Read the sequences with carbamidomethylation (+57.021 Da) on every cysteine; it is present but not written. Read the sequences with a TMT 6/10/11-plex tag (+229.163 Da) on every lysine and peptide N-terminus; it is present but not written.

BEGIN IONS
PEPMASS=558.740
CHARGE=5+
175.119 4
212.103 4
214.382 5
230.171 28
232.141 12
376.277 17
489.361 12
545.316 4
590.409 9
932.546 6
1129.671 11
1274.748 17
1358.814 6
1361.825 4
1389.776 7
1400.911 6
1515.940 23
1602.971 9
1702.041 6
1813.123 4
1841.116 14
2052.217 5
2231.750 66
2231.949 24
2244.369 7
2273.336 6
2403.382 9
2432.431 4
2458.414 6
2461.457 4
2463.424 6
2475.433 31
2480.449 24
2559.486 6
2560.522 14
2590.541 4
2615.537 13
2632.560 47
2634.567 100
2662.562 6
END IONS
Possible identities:
  VKIEKDDSVRPNMTLK (almost certain, 99%)
Modified residues: only the fixed ones
Chemical formula: C112[13C]16H221N27[15N]4O34S
Calculated monoisotopic mass: 2788.6656 Da
Matched intensity: 28%
Source protein: Intermembrane lipid transfer protein VPS13C (VPS13C, Q709C8)
Position in protein: 2091-2106
Protein's organism: Homo sapiens
Peak annotations:
  230.171 tag ion
  376.277 y1
  489.361 y2
  590.409 y3
  932.546 y6
  1274.748 y9
  1389.776 y10
  1400.911 b6
  1515.940 b7
  1602.971 b8
  1702.041 b9
  1841.116 b10-NH3
  2052.217 b12-NH3
  2461.457 y15

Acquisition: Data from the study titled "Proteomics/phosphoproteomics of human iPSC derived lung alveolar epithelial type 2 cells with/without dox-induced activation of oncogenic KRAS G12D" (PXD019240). The sample material stems from Homo sapiens. Sample details: strain: iPSC line with NKX2-1 GFP and SFTPC tdTomato reporters; material: iPSC-derived alveolar epithelial type 2 cells; genotype: doxycycline-inducible KRAS G12D in AAVS1; extract: whole proteome; tmt mix: doxycycline vs vehicle. Digestion of the proteins employed trypsin. Measurements were performed with Q Exactive HF-X as the instrument. These are deconvoluted peaks, so an ion of higher charge, the precursor included, can appear at its 1+ m/z.